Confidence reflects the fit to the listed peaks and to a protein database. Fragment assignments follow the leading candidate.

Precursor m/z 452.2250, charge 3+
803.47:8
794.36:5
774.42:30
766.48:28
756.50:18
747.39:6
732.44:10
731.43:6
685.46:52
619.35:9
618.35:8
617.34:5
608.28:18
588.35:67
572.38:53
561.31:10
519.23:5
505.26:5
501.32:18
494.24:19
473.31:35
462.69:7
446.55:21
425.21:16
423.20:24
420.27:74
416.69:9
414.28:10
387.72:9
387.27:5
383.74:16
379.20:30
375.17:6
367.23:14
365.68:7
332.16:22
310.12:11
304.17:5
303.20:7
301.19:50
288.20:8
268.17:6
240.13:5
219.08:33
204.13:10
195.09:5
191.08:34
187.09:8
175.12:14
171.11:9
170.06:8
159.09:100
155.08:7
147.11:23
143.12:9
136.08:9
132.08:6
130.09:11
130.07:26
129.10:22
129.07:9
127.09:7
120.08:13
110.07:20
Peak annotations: 147.11 y1 +K, 204.13 y2 +G, 301.19 y3 +P, 414.28 y4 +I, 561.31 y5 +M[Oxidation], 747.39 y6 +W, 195.09 b2 +HG, 310.12 b3 +D, 423.20 b4 +L, 494.24 b5 +A, 608.28 b6 +N, 794.36 b7 +W, 129.10 y1-H2O, 130.09 y1-NH3, 365.68 y6-NH3++, 462.69 b8-NH3++, 519.23 b9-NH3++, 446.55 prec-NH3+++, 268.17 int. IPG, 110.07 H immonium, 159.09 W immonium
Match: HGDLANWM[Oxidation]IPGK, near certain
Modifications: oxidation on M8
Matched intensity: 34%
Probably mixed in: GAWSNVLR [z=2] - 129.07 b2, 175.12 y1, 288.20 y2, 387.27 y3, 501.32 y4, 588.35 y5, 774.42 y6

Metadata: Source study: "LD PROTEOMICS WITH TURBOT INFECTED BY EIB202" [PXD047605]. The material is from Scophthalmus maximus. Digested with trypsin. The fragmentation method was HCD, and the measurements were made on Q Exactive HF.